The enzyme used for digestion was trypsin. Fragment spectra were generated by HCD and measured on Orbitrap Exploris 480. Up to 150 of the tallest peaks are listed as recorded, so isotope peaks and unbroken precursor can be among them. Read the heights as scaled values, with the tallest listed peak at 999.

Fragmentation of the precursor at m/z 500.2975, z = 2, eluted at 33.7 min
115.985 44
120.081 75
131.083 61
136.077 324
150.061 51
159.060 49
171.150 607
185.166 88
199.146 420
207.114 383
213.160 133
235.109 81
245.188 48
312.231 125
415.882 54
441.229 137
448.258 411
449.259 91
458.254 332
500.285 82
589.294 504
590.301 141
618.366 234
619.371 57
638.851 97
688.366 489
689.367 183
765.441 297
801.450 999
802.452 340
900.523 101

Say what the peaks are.
458.254	y3 +PWR
589.294	y4 +M
688.366	y5 +V
801.450	y6 +L
900.523	y7 +V
199.146	b2 +VV
312.231	b3 +L
441.229	y3-NH3
171.150	a2
185.166	internal VL-CO
213.160	internal VL
590.301	y4+i
689.367	y5+i
802.452	y6+i

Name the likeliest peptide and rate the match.
VVLVMPWR
Confidence: 99%

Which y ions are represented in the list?
y3, y4, y5, y6 and y7.

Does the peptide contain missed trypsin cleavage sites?
Zero missed sites.